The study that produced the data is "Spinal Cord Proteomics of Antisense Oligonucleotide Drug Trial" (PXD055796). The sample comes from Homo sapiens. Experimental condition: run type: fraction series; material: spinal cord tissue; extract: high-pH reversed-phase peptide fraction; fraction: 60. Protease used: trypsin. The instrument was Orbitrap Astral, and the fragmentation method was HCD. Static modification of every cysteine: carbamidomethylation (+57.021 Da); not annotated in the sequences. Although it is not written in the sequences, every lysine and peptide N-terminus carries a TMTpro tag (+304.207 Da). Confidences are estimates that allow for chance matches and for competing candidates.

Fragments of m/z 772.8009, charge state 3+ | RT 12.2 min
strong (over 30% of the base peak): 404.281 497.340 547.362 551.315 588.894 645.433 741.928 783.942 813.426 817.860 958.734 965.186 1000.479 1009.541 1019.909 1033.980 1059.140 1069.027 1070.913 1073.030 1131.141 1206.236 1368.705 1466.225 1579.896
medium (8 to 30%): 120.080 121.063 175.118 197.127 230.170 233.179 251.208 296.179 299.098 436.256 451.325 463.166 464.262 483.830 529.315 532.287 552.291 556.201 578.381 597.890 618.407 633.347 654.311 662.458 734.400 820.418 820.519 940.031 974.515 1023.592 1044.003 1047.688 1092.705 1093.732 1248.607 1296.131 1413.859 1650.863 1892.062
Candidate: KASVVTLPVYLNFTR
Confidence: fairly confident
Modified residues: only the fixed ones; Chemical formula: C96[13C]14H180N22[15N]4O27; Theoretical neutral mass: 2315.3862 Da; Precursor error: -2.3 ppm; Intensity explained: 18%; Bond coverage: 6 of 14; Precursor neutral mass: 2315.381 Da; Order not fixed by the main ion series: A2-V5, P8-V9, Y10-T14
Assigned peaks:
  120.080 Imm-F
  175.118 y1
  547.362 b5(2+)
  588.894 b6-H2O(2+)
  597.890 b6(2+)
  633.347 y5-NH3
  645.433 b7-H2O(2+)
  813.426 y6
  1009.541 y8
  1093.732 b5
  1579.896 y14